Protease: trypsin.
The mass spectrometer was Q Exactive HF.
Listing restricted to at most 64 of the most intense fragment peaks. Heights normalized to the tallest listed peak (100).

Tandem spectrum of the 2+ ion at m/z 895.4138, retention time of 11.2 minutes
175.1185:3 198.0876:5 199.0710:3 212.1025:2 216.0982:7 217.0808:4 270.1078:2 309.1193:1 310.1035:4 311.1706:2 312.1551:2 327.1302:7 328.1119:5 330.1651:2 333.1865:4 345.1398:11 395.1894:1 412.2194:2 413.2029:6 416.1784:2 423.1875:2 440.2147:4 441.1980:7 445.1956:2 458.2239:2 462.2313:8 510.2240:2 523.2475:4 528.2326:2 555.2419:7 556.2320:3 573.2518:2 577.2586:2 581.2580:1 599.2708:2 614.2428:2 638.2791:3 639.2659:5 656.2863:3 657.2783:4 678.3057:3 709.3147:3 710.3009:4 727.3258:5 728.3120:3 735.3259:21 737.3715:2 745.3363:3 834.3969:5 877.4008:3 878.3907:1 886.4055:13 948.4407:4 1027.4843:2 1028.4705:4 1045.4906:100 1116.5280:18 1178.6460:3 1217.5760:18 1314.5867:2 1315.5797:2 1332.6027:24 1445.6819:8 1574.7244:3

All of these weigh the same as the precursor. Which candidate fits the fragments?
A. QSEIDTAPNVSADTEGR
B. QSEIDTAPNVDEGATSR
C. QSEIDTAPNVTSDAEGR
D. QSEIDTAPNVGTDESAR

QSEIDTAPNVGTDESAR (D). Count the b and y ions that match: 18 for A, 16 for B, 16 for C and 20 for D.

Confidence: 99%
Assignments: 175.1185 y1 | 198.0876 b2-18 | 199.0710 b2-17 | 212.1025 internal PN | 216.0982 b2 | 217.0808 internal SE | 311.1706 internal PNV | 312.1551 internal SEI-18 | 327.1302 b3-18 | 328.1119 b3-17 | 330.1651 internal SEI | 333.1865 y3 | 345.1398 b3 | 440.2147 b4-18 | 441.1980 b4-17 | 445.1956 internal SEID | 458.2239 b4 | 462.2313 y4 | 523.2475 y10^2 | 555.2419 b5-18 | 573.2518 b5 | 577.2586 y5 | 656.2863 b6-18 | 657.2783 b6-17 | 678.3057 y6 | 727.3258 b7-18 | 728.3120 b7-17 | 735.3259 y7 | 745.3363 b7 | 834.3969 y8 | 886.4055 prec-18^2 | 948.4407 y9 | 1027.4843 y10-18 | 1028.4705 y10-17 | 1045.4906 y10 | 1116.5280 y11 | 1217.5760 y12 | 1314.5867 y13-18 | 1315.5797 y13-17 | 1332.6027 y13 | 1445.6819 y14 | 1574.7244 y15